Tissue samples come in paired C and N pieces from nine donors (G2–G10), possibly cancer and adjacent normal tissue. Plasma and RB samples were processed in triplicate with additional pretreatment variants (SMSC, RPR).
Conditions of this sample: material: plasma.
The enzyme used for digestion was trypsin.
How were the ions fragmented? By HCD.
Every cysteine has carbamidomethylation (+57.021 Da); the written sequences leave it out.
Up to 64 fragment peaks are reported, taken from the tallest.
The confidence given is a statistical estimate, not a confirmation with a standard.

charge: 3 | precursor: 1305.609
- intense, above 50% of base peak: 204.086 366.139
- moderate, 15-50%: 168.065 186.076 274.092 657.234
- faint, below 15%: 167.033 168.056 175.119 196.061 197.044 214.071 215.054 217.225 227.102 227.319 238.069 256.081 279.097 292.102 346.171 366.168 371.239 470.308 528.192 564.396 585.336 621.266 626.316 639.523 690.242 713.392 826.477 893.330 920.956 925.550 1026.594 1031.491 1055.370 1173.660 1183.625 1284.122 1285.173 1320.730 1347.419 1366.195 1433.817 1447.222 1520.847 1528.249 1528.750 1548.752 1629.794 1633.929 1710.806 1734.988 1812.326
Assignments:
ion	m/z
y1	175.119
y3	371.239
y4	470.308
y5	585.336
y6	713.392
y7	826.477
y8	925.550
y9	1026.594
y10	1173.660
y11	1320.730
y12	1433.817
y13	1520.847
y14	1633.929
y15	1734.988
b6-NH3	626.316
oxonium HexNAc-2H2O	168.065
oxonium HexNAc-H2O	186.076
oxonium HexNAc	204.086
oxonium NeuAc-H2O	274.092
oxonium NeuAc	292.102
oxonium HexHexNAc	366.139
oxonium Hex2HexNAc	528.192
oxonium HexHexNAcNeuAc	657.234
Y1++	1183.625
Y2++	1285.173
Y3++	1366.195
Y4++	1447.222
Y5++	1528.249
Y5++ M+1	1528.750
Call: VSN(+1751.62)QTLSLFFTVLQDVPVR (probable, 90%)
PTMs: an N-glycan of composition HexNAc4Hex4NeuAc1 on N3 | Monoisotopic mass: 3913.7978 Da | Intensity explained: 86% | Cleavages seen: 14 of 18 | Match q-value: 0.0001 | Neutral mass: 3913.805 Da